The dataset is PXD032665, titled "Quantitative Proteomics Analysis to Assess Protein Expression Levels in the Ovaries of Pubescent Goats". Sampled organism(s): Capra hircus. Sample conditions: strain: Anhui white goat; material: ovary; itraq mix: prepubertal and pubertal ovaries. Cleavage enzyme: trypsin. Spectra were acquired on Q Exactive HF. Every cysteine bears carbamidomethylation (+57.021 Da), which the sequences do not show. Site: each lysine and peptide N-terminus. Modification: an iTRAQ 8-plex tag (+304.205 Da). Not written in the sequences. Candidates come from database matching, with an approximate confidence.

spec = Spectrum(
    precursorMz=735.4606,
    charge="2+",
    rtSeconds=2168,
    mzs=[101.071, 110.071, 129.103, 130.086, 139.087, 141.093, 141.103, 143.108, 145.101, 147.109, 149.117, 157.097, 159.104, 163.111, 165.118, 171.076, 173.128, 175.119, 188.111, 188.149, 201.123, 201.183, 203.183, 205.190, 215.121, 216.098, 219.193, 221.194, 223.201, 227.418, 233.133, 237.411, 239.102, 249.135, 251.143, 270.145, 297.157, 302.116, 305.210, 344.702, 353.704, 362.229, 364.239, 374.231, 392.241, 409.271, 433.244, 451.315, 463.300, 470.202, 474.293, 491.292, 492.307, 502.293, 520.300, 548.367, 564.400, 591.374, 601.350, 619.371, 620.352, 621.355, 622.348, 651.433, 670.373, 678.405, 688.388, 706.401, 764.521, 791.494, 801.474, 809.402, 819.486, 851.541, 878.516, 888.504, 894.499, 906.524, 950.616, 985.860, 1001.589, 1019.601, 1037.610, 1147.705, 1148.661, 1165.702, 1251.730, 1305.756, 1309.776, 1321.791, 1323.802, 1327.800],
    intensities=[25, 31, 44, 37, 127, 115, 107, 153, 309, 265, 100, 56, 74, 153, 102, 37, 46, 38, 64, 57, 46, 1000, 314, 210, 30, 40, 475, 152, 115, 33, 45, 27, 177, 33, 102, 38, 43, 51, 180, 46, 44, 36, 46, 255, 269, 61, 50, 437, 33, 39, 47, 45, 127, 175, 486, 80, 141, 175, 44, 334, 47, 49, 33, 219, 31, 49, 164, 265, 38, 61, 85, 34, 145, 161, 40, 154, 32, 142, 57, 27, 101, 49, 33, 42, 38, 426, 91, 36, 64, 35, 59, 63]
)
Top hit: SNLSISIK
Confidence in the match: 55%
Also possible: SNSLISIK, 20%
These differ by one swap of neighbours.
Neutral mass: 1468.907 Da
Peak labels for the first candidate: 305.21: whole tag, 392.24: b1, 451.32: y1, 564.40: y2, 591.37: a3, 619.37: b3, 651.43: y3, 678.41: a4, 688.39: b4-H2O, 706.40: b4, 764.52: y4, 791.49: a5, 801.47: b5-H2O, 819.49: b5, 851.54: y5, 888.50: b6-H2O, 906.52: b6, 1001.59: b7-H2O, 1019.60: b7